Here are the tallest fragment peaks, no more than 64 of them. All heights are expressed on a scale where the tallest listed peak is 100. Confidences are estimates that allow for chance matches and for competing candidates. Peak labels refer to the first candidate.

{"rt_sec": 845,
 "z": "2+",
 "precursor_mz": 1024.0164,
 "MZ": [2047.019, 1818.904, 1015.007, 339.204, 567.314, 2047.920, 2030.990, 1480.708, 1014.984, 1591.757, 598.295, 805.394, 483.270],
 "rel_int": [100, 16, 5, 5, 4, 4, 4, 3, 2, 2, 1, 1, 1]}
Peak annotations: prec at 2047.019, y17 at 1818.904, prec-H2O 2+ at 1015.007, int(PIQ) at 339.204, b5 at 567.314, y14 at 1480.708, y15-NH3 at 1591.757, y6 at 598.295, y5 at 483.270
Peptide candidates:
  EVPIQPDYTGHVLDHAGAK 0.60

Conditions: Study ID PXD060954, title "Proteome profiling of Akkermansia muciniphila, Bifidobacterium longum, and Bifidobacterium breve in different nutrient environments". The biological material was derived from Akkermansia muciniphila ATCC BAA-835. Conditions of this sample: strain: ATCC BAA-835; treatment: monoculture; medium: BHI base medium; material: cell pellet; time: 24 h. The peptides come from proteins digested with trypsin. The peptides were measured on timsTOF Pro.